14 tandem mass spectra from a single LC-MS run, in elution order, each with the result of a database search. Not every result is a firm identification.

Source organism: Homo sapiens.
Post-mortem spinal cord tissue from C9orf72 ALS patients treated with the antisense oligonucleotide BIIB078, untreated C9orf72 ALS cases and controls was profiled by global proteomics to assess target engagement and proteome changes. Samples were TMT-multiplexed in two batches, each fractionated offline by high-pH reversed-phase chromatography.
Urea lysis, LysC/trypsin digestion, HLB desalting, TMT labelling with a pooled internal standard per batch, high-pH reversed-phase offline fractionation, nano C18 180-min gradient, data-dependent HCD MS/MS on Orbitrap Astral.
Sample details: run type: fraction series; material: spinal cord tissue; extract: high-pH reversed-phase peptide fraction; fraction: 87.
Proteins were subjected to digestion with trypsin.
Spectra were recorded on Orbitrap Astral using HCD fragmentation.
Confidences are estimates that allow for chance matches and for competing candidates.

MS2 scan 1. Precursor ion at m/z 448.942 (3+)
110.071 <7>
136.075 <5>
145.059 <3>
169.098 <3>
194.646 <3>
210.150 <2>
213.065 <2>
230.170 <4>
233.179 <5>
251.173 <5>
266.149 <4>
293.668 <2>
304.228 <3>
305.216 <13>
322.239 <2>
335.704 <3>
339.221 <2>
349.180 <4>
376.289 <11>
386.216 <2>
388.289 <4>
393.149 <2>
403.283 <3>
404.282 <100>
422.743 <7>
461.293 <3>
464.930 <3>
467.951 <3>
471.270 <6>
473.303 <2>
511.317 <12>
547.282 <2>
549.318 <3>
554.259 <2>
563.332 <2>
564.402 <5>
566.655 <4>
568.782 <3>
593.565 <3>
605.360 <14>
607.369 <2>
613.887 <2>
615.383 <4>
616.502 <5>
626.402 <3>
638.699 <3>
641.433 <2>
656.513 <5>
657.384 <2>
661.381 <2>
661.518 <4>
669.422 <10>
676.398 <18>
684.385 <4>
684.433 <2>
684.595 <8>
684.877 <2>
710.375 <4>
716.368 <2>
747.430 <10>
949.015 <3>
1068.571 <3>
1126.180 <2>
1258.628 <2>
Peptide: (tmtpro)-VPPAAD(-h2o)GK(tmtpro), probability 80%
Interpreted peaks:
- int(PA), 169.098
- int(PPA), 266.149
- tag ion, 305.216
- a1, 376.289
- b1, 404.282
- y6²⁺, 422.743
- y7²⁺, 471.270
- y3, 605.360
- a4, 641.433
- b4, 669.422
- y4, 676.398
- y5, 747.430

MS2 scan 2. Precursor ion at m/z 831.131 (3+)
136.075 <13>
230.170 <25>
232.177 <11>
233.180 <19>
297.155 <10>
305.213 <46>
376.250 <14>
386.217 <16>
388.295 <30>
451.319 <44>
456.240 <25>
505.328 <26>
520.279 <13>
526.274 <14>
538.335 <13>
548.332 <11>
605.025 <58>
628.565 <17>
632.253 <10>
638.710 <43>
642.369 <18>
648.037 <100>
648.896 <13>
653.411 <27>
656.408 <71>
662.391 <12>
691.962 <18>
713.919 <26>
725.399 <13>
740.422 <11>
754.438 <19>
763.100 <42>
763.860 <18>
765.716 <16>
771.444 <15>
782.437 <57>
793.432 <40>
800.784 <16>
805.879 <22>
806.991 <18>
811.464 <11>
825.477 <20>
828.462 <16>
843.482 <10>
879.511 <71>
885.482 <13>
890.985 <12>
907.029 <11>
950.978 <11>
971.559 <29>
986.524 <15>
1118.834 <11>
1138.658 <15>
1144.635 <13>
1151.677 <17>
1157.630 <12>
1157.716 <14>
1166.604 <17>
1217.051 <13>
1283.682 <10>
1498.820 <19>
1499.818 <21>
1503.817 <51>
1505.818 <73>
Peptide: none found

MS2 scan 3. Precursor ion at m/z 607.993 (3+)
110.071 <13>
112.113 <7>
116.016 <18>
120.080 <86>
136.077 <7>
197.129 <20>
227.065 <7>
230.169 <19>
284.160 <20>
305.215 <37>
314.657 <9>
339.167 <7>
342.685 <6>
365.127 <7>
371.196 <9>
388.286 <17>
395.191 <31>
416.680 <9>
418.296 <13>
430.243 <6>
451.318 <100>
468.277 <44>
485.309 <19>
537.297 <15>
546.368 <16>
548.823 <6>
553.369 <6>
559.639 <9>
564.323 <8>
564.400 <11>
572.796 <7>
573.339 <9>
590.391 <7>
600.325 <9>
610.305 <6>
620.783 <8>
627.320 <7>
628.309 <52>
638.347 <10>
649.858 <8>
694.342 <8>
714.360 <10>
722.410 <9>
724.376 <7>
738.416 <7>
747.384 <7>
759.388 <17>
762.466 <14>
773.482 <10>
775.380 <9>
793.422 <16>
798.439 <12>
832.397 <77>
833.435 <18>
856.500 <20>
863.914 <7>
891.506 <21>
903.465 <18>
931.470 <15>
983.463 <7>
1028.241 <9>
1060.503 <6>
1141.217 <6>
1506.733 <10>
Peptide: (tmtpro)-YC(cam)FGVEDT(-h2o)LK(tmtpro), probability 50%; alternatively (tmtpro)-YC(cam)FGVED(-h2o)TLK(tmtpro), probability 40%
The site of the modification is ambiguous.
Interpreted peaks under the best match:
- F immonium, 120.080
- Y immonium, 136.077
- int(T(-h2o)L), 197.129
- tag ion, 305.215
- int(C(cam)FG), 365.127
- y1, 451.318
- b1, 468.277
- y2, 564.400
- b2-H2O, 610.305
- b2, 628.309
- a3, 747.384
- y4, 762.466
- b3, 775.380
- b4, 832.397
- y5, 891.506
- a5, 903.465
- b5, 931.470
- b6, 1060.503

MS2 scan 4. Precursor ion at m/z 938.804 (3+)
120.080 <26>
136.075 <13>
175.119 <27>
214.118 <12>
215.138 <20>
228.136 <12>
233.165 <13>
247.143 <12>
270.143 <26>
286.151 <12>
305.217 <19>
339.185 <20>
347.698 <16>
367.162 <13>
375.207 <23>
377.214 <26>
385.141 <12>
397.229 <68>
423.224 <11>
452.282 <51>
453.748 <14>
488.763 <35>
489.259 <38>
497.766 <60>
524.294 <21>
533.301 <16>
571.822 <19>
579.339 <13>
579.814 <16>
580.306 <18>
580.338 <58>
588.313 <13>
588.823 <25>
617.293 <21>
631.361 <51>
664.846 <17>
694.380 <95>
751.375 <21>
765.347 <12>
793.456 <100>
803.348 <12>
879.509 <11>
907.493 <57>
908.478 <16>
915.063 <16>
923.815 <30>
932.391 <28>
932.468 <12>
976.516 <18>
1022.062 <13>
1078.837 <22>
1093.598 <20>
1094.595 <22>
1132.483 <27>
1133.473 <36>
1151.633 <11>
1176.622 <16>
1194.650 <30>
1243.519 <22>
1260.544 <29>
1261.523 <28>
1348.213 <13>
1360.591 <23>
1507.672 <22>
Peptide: (tmtpro)-FQNVNSVTIFVQSN(-nh3)QGEEETTR, probability 35%; alternatively (tmtpro)-FQNVNSVTIFVQSNQ(-nh3)GEEETTR, probability 35%
The site of the modification is ambiguous.
Interpreted peaks under the best match:
- F immonium, 120.080
- y1, 175.119
- int(NV), 214.118
- int(TI), 215.138
- int(VQ), 228.136
- int(FV), 247.143
- y3, 377.214
- b1, 452.282
- b2, 580.338
- y5-H2O, 617.293
- b3, 694.380
- b4, 793.456
- y7-H2O, 803.348
- b5, 907.493
- y8-NH3, 932.391
- b6-H2O, 976.516
- b7, 1093.598
- b7 M+1, 1094.595
- y10, 1133.473
- b8-H2O, 1176.622
- b8, 1194.650
- y11-H2O, 1243.519
- y11, 1261.523
- y12, 1360.591
- y13, 1507.672

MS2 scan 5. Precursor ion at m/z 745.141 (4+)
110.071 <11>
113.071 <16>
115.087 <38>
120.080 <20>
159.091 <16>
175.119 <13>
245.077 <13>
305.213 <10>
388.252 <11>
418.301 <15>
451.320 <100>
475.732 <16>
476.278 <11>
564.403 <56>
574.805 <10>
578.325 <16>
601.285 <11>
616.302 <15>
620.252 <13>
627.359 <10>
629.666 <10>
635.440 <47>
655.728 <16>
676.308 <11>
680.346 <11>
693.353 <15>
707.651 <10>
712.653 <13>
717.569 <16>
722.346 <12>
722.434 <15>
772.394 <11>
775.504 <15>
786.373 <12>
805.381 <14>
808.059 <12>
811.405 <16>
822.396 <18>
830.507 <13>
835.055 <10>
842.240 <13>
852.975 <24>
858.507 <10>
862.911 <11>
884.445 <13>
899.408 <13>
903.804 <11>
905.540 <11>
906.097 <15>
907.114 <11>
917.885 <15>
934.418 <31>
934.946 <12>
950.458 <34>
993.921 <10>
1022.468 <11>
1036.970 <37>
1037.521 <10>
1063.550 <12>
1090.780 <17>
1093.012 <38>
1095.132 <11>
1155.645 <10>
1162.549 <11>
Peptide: (tmtpro)-LC(cam)DEQLSSQ(deam)SHYDFGLRALK(tmtpro) with an M+1 precursor, probability 45%; alternatively (tmtpro)-LC(cam)DEQLSSQSHYDFGLRALK(tmtpro) with an M+2 precursor, probability 45%
A deamidated peptide is hard to tell from a heavier isotope of the unmodified one.
Interpreted peaks under the best match:
- H immonium, 110.071
- F immonium, 120.080
- tag ion, 305.213
- b1, 418.301
- y1, 451.320
- y2, 564.403
- b2, 578.325
- y3, 635.440
- b3, 693.353
- b4, 822.396
- b5, 950.458
- b15²⁺, 1036.970
- b6, 1063.550
- b17-H2O²⁺, 1162.549

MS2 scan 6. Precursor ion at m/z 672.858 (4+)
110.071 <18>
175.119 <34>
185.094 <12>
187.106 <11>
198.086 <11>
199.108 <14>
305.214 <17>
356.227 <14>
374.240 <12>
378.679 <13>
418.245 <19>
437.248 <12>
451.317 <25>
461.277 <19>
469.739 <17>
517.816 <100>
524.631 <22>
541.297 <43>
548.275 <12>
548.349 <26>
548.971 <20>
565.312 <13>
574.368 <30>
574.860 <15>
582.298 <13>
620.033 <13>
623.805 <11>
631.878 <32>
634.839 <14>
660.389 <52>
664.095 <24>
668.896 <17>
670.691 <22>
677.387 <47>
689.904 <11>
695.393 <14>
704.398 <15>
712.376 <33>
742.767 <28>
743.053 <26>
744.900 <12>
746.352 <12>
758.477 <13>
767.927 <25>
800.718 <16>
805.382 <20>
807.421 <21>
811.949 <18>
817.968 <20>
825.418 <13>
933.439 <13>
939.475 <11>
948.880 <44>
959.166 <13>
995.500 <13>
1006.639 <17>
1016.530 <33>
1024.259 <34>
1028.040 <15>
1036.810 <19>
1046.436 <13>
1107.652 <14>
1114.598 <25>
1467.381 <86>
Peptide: (tmtpro)-RDVVFLIDGSQSAGPEFQYVR with an M+1 precursor, probability 99%
Monoisotopic mass: 2686.4040 Da
Interpreted peaks:
- y1, 175.119
- tag ion, 305.214
- y3, 437.248
- b5²⁺, 461.277
- y7²⁺, 469.739
- b6²⁺, 517.816
- y4-NH3, 548.275
- a2, 548.349
- y4, 565.312
- b7²⁺, 574.368
- b8²⁺, 631.878
- b9²⁺, 660.389
- b10-NH3²⁺, 695.393
- y5, 712.376
- b11²⁺, 767.927
- y8, 995.500

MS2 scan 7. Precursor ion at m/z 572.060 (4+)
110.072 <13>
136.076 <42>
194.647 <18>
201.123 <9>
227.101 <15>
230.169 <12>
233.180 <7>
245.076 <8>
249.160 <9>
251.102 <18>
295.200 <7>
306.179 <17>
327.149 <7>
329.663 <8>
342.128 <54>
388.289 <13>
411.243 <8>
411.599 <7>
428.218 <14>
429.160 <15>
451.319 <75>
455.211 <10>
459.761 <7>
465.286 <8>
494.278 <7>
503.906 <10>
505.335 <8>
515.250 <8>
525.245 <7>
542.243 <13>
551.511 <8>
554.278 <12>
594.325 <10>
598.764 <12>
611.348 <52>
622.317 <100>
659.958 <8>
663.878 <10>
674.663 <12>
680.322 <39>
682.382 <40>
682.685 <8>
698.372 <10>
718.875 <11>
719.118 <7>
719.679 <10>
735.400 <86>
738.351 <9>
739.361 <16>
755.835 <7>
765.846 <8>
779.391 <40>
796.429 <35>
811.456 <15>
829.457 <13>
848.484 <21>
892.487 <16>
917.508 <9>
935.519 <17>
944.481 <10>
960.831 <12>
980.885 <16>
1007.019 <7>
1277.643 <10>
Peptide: (tmtpro)-GMELLSPEDLVNAC(cam)K(tmtpro) with an M+1 precursor, probability 99%
Monoisotopic mass: 2283.2100 Da
Interpreted peaks:
- int(LS), 201.123
- int(PE), 227.101
- int(ED), 245.076
- y2²⁺, 306.179
- int(PED), 342.128
- int(SPED), 429.160
- y1, 451.319
- int(PEDL), 455.211
- a2, 465.286
- int(PEDLV), 554.278
- a3, 594.325
- y2, 611.348
- b3, 622.317
- y3, 682.382
- y10²⁺, 718.875
- b4, 735.400
- y4, 796.429
- b5, 848.484
- b6-H2O, 917.508
- b6, 935.519

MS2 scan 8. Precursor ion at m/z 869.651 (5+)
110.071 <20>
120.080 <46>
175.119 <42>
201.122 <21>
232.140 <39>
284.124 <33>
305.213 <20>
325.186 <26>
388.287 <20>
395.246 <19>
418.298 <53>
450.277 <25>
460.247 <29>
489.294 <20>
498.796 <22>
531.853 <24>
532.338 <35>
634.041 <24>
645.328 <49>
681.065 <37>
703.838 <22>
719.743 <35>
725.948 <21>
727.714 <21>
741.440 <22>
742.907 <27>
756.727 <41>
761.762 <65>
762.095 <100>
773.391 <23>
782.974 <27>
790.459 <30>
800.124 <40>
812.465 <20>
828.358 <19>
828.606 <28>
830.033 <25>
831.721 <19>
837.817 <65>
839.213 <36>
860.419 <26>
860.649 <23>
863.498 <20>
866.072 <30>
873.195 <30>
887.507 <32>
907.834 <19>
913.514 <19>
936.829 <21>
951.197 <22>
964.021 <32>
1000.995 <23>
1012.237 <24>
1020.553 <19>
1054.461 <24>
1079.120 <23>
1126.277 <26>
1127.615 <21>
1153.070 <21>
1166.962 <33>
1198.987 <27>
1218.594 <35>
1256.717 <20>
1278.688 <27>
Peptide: (tmtpro)-K(tmtpro)PLNFQNLPEHLDQLLQVDNEEEESQGQVEGR with an M+3 precursor, probability 45%; alternatively (tmtpro)-K(tmtpro)PLN(deam)FQNLPEHLDQLLQVDNEEEESQGQVEGR with an M+2 precursor, probability 10%
A deamidated peptide is hard to tell from a heavier isotope of the unmodified one.
Interpreted peaks under the best match:
- H immonium, 110.071
- F immonium, 120.080
- y1, 175.119
- y2, 232.140
- tag ion, 305.213
- int(PLN), 325.186
- y4, 460.247
- y6, 645.328
- b7²⁺, 725.948
- b14³⁺, 761.762
- b14³⁺ M+1, 762.095
- y7, 773.391
- y8, 860.419
- b19³⁺, 951.197

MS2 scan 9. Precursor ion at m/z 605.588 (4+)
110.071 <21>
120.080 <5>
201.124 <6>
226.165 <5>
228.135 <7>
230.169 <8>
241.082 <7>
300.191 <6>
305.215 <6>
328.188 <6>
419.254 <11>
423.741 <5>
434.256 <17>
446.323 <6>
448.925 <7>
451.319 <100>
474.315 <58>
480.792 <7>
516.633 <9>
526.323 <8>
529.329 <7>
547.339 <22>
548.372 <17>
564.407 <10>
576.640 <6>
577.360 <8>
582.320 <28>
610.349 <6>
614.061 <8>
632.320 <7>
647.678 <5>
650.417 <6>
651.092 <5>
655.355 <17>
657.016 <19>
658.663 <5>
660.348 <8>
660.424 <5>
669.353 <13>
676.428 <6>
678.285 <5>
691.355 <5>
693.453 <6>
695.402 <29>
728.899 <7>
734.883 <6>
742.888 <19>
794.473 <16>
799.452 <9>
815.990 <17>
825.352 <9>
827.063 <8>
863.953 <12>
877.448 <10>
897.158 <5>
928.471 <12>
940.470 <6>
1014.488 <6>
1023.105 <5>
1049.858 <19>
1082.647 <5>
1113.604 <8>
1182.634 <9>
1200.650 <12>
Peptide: (tmtpro)-ELIN(-nh3)NELSHFLEEIK(tmtpro), probability 35%; alternatively (tmtpro)-ELINN(-nh3)ELSHFLEEIK(tmtpro), probability 35%
The site of the modification is ambiguous.
Interpreted peaks under the best match:
- H immonium, 110.071
- F immonium, 120.080
- int(LS), 201.124
- y1²⁺, 226.165
- tag ion, 305.215
- b1, 434.256
- y1, 451.319
- b2-H2O, 529.329
- b2, 547.339
- y2, 564.407
- y7²⁺, 610.349
- b9-H2O²⁺, 660.348
- b3, 660.424
- b9²⁺, 669.353
- y3-NH3, 676.428
- y3, 693.453
- b10²⁺, 742.888
- b12²⁺, 863.953
- b13²⁺, 928.471
- y6, 1082.647
- b7, 1113.604
- b8-H2O, 1182.634
- b8, 1200.650

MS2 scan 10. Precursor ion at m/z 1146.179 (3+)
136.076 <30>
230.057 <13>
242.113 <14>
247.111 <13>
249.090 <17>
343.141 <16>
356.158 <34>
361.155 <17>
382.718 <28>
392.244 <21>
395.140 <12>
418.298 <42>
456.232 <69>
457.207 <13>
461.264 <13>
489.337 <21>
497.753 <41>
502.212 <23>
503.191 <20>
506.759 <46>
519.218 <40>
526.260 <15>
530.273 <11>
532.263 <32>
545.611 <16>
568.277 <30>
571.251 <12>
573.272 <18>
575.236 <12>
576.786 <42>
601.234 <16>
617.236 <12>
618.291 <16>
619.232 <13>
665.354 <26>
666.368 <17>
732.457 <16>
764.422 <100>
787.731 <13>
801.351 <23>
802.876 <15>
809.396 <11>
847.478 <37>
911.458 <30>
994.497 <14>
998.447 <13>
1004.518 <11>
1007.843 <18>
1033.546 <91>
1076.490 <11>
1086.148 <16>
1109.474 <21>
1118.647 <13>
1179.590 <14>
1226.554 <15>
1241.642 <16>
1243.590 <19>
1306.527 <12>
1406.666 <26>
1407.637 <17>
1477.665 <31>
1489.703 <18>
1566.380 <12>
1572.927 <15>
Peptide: (tmtpro)-SSWVM(ox)TC(cam)AYAPSGNYVAC(cam)GGLDNIC(cam)SIY, probability 90%
Monoisotopic mass: 3435.5205 Da
Specificity: one end was not made by the enzyme
Interpreted peaks:
- Y immonium, 136.076
- int(PSG), 242.113
- b1, 392.244
- int(C(cam)AY), 395.140
- b2-H2O, 461.264
- int(DNIC(cam)), 503.191
- int(PSGNY), 519.218
- b3, 665.354
- b4, 764.422
- b5, 911.458
- b6-H2O, 994.497
- b10, 1477.665

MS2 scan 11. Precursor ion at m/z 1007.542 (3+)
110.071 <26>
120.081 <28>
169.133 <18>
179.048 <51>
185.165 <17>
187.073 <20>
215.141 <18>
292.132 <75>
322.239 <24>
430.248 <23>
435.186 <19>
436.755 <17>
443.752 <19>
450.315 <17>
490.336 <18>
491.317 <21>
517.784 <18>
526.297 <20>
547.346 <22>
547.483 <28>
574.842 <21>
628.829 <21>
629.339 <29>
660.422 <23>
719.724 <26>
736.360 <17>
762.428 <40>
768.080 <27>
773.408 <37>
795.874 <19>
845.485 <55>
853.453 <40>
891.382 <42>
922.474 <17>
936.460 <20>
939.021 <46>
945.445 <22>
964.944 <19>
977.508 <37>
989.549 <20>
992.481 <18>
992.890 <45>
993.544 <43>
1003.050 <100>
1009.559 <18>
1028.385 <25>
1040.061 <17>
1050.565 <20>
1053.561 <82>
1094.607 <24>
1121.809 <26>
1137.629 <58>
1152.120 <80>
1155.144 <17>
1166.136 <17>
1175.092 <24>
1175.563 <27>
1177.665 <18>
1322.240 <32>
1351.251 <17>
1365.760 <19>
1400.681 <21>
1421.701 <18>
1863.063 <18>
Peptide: (tmtpro)-ELLTEFGYK(tmtpro)GEETPVIVGSALC(cam), probability 80%
Interpreted peaks:
- F immonium, 120.081
- y1, 179.048
- y2, 292.132
- int(TEFG), 435.186
- b2, 547.346
- b3, 660.422
- b9²⁺, 845.485
- b12²⁺, 1003.050
- b13²⁺, 1053.561
- b7, 1094.607

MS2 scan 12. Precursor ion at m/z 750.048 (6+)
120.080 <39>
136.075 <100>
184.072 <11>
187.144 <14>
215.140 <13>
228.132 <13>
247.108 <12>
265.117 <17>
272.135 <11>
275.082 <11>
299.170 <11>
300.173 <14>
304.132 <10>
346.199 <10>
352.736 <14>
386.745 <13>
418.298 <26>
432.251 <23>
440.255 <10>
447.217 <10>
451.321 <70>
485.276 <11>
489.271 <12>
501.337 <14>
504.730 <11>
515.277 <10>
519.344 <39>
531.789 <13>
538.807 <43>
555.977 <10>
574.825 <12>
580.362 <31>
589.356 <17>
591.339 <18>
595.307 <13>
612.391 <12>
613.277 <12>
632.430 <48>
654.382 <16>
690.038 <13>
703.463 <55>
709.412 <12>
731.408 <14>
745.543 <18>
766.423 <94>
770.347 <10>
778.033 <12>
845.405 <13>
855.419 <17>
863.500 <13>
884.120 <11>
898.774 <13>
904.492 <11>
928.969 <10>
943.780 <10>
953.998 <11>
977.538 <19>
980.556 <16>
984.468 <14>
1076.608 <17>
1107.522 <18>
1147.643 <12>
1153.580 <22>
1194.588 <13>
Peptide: (tmtpro)-LTLAC(cam)GGVALNSFDDLSPDC(cam)LGHAGLVYEYTLGEEK(tmtpro) with an M+2 precursor, probability 90%
Monoisotopic mass: 4492.2427 Da
Interpreted peaks:
- F immonium, 120.080
- Y immonium, 136.075
- int(TL-CO), 187.144
- int(TL), 215.140
- int(LN), 228.132
- int(YT-H2O), 247.108
- int(YT), 265.117
- int(C(cam)GG), 275.082
- int(ALN), 299.170
- y3-H2O²⁺, 346.199
- b1, 418.298
- y5²⁺, 440.255
- y1, 451.321
- b2-H2O, 501.337
- b2, 519.344
- y2, 580.362
- b3, 632.430
- b4, 703.463
- y4, 766.423
- b5, 863.500
- b7, 977.538
- y6, 980.556
- b8, 1076.608
- b9, 1147.643

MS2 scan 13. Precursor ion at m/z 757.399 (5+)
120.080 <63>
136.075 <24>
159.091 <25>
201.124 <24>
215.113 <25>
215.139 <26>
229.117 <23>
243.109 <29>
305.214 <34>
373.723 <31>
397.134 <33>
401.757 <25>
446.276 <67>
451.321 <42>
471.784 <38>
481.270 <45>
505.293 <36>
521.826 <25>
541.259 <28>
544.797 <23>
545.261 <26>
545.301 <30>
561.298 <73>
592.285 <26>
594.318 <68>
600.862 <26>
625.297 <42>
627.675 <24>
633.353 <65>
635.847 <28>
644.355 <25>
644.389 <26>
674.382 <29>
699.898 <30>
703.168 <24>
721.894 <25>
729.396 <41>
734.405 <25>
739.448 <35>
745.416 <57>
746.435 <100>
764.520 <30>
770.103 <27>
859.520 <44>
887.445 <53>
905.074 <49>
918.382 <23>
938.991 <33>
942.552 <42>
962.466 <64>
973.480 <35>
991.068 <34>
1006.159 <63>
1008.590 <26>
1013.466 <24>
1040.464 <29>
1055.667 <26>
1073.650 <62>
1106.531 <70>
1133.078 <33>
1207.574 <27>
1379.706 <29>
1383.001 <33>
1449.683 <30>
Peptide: (tmtpro)-EAQLLTLQNTSEFDILVIGGGATGSGC(cam)ALDAVTR with an M+1 precursor, probability 90%
Monoisotopic mass: 3780.9529 Da
Interpreted peaks:
- F immonium, 120.080
- int(GGGA), 243.109
- tag ion, 305.214
- y4, 446.276
- b2, 505.293
- y5, 561.298
- b3, 633.353
- y6, 674.382
- y7, 745.416
- b4, 746.435
- b5, 859.520
- y8-H2O, 887.445
- b6-H2O, 942.552
- y9, 962.466
- b7, 1073.650
- y11, 1106.531
- y12, 1207.574
- y16, 1449.683

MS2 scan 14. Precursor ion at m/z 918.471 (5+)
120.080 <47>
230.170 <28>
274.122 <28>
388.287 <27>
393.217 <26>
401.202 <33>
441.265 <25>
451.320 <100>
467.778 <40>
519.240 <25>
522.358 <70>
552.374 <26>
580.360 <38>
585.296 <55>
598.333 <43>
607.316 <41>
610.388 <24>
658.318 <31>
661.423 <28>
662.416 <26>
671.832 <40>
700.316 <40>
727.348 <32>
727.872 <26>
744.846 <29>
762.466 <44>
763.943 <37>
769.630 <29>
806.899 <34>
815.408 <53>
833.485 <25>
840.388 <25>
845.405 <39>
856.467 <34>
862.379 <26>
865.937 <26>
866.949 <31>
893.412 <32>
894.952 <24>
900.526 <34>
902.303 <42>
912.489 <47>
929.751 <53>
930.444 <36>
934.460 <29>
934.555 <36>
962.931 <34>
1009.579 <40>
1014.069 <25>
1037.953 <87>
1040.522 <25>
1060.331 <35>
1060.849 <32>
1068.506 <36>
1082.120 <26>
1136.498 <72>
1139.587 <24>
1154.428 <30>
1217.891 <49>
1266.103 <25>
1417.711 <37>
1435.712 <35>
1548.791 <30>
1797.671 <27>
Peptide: (tmtpro)-HEWVTTENGIGTVGISN(deam)FAQEALGDVVYC(cam)SLPEVGTK(tmtpro) with an M+1 precursor, probability 25%; alternatively (tmtpro)-HEWVTTENGIGTVGISNFAQEALGDVVYC(cam)SLPEVGTK(tmtpro) with an M+2 precursor, probability 15%; alternatively (tmtpro)-HEWVTTEN(deam)GIGTVGISNFAQEALGDVVYC(cam)SLPEVGTK(tmtpro) with an M+1 precursor, probability 15%; alternatively (tmtpro)-HEWVTTENGIGTVGISNFAQ(deam)EALGDVVYC(cam)SLPEVGTK(tmtpro) with an M+1 precursor, probability 5%
A deamidated peptide is hard to tell from a heavier isotope of the unmodified one.
Interpreted peaks under the best match:
- F immonium, 120.080
- y1, 451.320
- y6²⁺, 467.778
- y2, 552.374
- b7-H2O²⁺, 585.296
- b10-NH3²⁺, 727.872
- b12-NH3²⁺, 806.899
- b12²⁺, 815.408
- b4, 856.467
- y6, 934.555